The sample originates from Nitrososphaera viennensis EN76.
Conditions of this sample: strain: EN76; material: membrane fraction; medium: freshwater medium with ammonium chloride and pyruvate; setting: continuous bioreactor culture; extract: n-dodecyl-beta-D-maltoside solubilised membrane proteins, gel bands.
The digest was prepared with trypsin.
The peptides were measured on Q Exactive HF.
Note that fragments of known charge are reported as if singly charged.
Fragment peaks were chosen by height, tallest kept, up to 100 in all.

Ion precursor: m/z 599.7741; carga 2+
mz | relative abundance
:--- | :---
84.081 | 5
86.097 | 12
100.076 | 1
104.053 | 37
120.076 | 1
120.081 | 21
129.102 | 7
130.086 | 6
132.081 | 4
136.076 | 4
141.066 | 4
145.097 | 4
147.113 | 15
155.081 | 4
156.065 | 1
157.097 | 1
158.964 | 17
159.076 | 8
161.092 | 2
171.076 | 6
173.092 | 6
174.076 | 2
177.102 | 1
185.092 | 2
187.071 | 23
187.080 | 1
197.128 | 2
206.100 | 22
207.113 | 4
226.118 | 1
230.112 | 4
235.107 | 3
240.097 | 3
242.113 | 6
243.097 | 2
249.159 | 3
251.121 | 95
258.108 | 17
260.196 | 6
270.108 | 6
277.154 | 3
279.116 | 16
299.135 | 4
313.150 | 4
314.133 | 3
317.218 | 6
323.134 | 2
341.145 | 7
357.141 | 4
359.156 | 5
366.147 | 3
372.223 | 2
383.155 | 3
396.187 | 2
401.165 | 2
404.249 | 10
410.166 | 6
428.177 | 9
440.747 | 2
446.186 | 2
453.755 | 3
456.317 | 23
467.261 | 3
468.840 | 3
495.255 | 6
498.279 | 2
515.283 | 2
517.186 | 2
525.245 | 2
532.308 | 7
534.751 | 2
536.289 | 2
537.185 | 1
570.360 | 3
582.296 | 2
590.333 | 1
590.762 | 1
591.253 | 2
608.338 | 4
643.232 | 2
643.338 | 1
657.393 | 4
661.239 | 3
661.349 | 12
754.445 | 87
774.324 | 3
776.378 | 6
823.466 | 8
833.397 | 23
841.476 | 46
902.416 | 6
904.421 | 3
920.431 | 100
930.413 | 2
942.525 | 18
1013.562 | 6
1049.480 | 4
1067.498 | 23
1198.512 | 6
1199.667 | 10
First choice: MFSGDEQSGIK [0.99]
Elemental formula: C50H79N13O19S
Error: +0.0 ppm
Bond coverage: 10 of 10
Protein: dolichyl-phosphooligosaccharide-protein glycotransferase (NVIE_025270, A0A060HUN4)
Measured neutral mass: 1197.534 Da
Residues the ladder does not order: none
Peak identities: imm K-NH3 = 84.081, imm L/I = 86.097, imm M = 104.053, imm F = 120.081, y1-H2O = 129.102, y1-NH3 = 130.086, y1 = 147.113, int. FS-CO = 207.113, int. EQ-CO = 230.112, int. FS = 235.107, int. EQ-H2O = 240.097, a2 = 251.121, int. EQ = 258.108, y2 = 260.196, b2 = 279.116, y3 = 317.218, b3 = 366.147, y4 = 404.249, y5-NH3 = 515.283, y10-H2O²⁺ = 525.245, y5 = 532.308, p-H2O²⁺ = 590.762, y6-H2O = 643.338, y6 = 661.349, y7 = 776.378, y8 = 833.397, y9-H2O = 902.416, y9 = 920.431, y10-H2O = 1049.480, y10 = 1067.498